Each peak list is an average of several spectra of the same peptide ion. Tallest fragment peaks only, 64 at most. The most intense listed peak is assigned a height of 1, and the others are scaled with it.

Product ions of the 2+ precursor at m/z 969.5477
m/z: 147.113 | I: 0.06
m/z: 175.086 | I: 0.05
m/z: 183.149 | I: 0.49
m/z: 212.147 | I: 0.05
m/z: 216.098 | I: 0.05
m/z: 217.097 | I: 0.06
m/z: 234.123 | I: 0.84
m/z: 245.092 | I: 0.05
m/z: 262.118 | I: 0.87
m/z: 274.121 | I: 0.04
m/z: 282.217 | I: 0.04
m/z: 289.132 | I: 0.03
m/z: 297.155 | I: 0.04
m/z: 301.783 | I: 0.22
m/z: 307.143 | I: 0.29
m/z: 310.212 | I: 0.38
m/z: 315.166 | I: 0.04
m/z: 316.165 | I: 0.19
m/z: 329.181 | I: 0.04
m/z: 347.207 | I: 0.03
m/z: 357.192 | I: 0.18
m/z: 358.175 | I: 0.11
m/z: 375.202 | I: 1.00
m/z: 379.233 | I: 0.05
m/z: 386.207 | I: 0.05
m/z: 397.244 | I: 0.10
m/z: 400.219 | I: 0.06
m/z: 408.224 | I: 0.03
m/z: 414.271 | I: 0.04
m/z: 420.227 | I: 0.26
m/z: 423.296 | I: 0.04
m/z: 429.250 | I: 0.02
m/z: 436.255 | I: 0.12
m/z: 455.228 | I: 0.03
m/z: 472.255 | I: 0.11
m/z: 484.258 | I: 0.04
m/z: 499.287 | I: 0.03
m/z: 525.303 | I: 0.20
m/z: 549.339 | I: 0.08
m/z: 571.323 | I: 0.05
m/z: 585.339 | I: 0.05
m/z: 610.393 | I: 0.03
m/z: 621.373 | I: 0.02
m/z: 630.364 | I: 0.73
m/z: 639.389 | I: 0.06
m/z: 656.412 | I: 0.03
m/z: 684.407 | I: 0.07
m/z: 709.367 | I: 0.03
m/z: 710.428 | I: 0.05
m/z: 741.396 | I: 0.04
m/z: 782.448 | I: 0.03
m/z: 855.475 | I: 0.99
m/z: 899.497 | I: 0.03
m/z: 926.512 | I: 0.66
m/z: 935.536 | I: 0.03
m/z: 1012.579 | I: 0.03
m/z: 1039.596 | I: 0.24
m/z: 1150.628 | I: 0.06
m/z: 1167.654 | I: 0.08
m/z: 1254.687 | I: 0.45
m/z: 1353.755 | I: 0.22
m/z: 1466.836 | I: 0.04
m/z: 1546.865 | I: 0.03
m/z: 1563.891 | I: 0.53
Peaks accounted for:
y1: 147.113
int SQ: 216.098
a2: 234.123
b2-NH3: 245.092
b2: 262.118
int LC(cam): 274.121
y2-H2O: 289.132
int APQ: 297.155
y2: 307.143
int PIV: 310.212
int VSQ: 315.166
int SQI: 329.181
a3: 347.207
b3-H2O: 357.192
b3-NH3: 358.175
b3: 375.202
int PIVS: 397.244
int SQIA: 400.219
y3: 420.227
int LPIV: 423.296
int PQPI: 436.255
b4-NH3: 455.228
b4: 472.255
int PILC(cam): 484.258
int PIVSQ: 525.303
int PQPIL: 549.339
b5: 585.339
y5: 630.364
a6: 656.412
b6: 684.407
int PQPILC(cam): 709.367
y6-NH3: 741.396
y14(2+): 782.448
y7: 855.475
b8: 899.497
y8: 926.512
b9: 1012.579
y9: 1039.596
y10-NH3: 1150.628
y10: 1167.654
y11: 1254.687
y12: 1353.755
y13: 1466.836
y14-NH3: 1546.865
y14: 1563.891
Candidate sequences:
#1 NFLPIVSQIAPQPILC(cam)K, firm, 99%
Explained intensity: 86%; Bonds covered: 13 of 16; Taxon: Escherichia coli; Residues the ladder does not order: N1-F2, P11-Q12, P13-I14

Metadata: The biological material was derived from Escherichia coli. Fragmentation = HCD.